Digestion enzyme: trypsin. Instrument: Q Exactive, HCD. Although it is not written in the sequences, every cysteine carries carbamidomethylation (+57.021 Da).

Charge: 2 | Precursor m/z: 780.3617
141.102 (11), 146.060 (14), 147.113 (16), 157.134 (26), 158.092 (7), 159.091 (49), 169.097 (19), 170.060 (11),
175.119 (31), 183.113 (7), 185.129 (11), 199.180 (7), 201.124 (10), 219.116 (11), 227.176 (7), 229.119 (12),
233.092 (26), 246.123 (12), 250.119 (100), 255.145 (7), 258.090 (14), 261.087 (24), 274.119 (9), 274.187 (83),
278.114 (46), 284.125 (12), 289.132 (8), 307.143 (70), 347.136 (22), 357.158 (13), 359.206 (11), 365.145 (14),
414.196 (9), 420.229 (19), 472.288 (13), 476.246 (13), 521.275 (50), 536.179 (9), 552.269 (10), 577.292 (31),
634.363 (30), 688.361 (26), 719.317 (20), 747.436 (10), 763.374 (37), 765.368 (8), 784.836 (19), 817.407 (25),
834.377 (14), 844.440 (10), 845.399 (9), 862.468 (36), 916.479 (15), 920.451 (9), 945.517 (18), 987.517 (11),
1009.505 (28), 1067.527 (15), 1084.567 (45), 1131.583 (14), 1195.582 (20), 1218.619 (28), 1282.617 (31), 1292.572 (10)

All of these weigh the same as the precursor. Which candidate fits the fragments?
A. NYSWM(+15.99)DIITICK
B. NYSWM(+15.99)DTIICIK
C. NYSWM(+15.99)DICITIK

Selected: A, NYSWM(+15.99)DIITICK. b and y ions that find a matching peak: 12 for A, 9 for B and 9 for C.

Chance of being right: 90%
Annotated peaks:
250.119	a2
307.143	y2
521.275	y4
159.091	Imm-W
278.114	b2
862.468	y7
1282.617	y10
634.363	y5
1009.505	y8
1218.619	y10-CH4SO
261.087	b2-NH3
347.136	b3-H2O
1195.582	y9
420.229	y3
147.113	y1
1131.583	y9-CH4SO
365.145	b3
246.123	internal-SW-CO
229.119	internal-DI
201.124	internal-DI-CO
747.436	y6
536.179	internal-SWM(+15.99)D
274.119	internal-SW
289.132	y2-H2O
227.176	internal-II
199.180	internal-II-CO
Likely also present: IKHPTYCYEMNMVVLSAPAVESELSPR, 4+, precursor 781.14. Ions: y1 175.119, y3 359.206, y4 472.288, y6 688.361, y7 817.407, y8 916.479, y10 1084.567